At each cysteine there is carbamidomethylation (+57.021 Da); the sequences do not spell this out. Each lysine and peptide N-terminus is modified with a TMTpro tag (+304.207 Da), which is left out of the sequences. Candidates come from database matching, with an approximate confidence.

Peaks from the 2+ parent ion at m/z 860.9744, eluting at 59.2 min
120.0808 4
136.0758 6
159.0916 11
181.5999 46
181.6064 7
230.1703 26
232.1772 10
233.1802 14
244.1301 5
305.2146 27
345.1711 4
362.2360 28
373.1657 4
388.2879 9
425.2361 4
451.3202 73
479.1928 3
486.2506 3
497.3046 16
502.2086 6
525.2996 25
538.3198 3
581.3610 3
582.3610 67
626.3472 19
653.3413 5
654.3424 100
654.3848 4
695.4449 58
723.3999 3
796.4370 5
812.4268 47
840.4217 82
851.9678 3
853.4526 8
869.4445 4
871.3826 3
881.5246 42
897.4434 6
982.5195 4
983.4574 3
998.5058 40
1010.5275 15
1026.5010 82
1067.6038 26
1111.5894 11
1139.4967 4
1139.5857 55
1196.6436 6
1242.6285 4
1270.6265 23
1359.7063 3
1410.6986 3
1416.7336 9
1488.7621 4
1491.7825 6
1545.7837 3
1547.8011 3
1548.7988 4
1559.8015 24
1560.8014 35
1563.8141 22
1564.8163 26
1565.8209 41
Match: GYEWWLMK (0.99)
Modifications: only the fixed ones; Chemical formula: C71[13C]14H123N13[15N]4O18S; Calculated monoisotopic mass: 1719.9304 Da; Error: +2.2 ppm; Intensity explained: 70%; Cleavages seen: 7 of 7; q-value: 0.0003; Source protein: Galactocerebrosidase (Galc, P54818); Protein's organism: Mus musculus; Observed mass: 1719.934 Da
Annotation: 654.3424 b3 | 840.4217 b4 | 1026.5010 b5 | 451.3202 y1 | 582.3610 y2 | 695.4449 y3 | 1139.5857 b6 | 812.4268 a4 | 881.5246 y4 | 998.5058 a5 | 362.2360 b1 | 305.2146 cleaved tag | 1067.6038 y5 | 525.2996 b2 | 1270.6265 b7 | 626.3472 a3 | 497.3046 a2 | 159.0916 imm. W | 1111.5894 a6 | 136.0758 imm. Y | 502.2086 internal EWW | 1196.6436 y6 | 1242.6285 a7 | 373.1657 internal WW | 345.1711 internal WW-CO | 1359.7063 y7 | 486.2506 internal WWL | 851.9678 prec-H2O^2+ | 479.1928 internal YEW

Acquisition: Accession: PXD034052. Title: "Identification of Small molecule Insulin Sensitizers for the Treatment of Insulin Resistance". Sample source (organism): Mus musculus. Reduction, alkylation, SP3 cleanup, trypsin/Lys-C digestion, TMTpro-16plex labelling, pooling, basic pH reverse-phase fractionation (24 fractions, 12 analysed), stage-tip desalting, LC-MS/MS on Orbitrap Eclipse. Experimental condition: multiplex: pooled TMTpro-16plex channels of mixed experimental conditions. The protease here was trypsin. Acquisition: HCD on Orbitrap Eclipse.